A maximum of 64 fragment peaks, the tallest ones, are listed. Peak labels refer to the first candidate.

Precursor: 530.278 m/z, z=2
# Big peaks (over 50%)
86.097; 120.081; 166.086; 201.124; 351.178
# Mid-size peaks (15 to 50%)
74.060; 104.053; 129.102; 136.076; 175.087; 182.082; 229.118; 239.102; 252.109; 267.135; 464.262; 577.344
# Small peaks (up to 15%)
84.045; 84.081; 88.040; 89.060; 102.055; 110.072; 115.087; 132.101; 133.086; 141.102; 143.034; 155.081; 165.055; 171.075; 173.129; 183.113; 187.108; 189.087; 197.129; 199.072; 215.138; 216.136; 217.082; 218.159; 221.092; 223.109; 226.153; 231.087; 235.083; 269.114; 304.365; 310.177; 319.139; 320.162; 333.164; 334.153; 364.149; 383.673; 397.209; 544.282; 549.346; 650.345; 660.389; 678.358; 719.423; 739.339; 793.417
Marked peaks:
86.097  L/I immonium
120.081  F immonium
166.086  y1
351.178  b3
464.262  b4
252.109  b2
74.060  T immonium
577.344  b5
267.135  y2
217.082  internal TD
110.072  H immonium
215.138  internal LT
364.149  y3-18
235.083  b2-17
793.417  b7
334.153  b3-17
199.072  internal TD-18
189.087  internal TD-28
397.209  b7^2
660.389  b6-18
333.164  b3-18
88.040  D immonium
197.129  internal LT-18
Candidates, best first:
  NHVILTDTF | almost certain, 99%
Theoretical neutral mass: 1058.5397 Da; Explained intensity: 53%; Backbone bonds with an ion: 6 of 8; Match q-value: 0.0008; Protein: Protein unc-50 homolog (UNC50, Q53HI1); Taxon: Homo sapiens; Residues whose order the peaks leave open: N1-H2, T6-D7

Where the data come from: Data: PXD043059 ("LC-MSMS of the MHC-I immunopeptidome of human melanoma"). Sampled organism(s): Homo sapiens. Sample details: extract: MHC class I immunoprecipitated peptides. These are peptides measured without any protease digest. Acquisition instrument: orbitrap.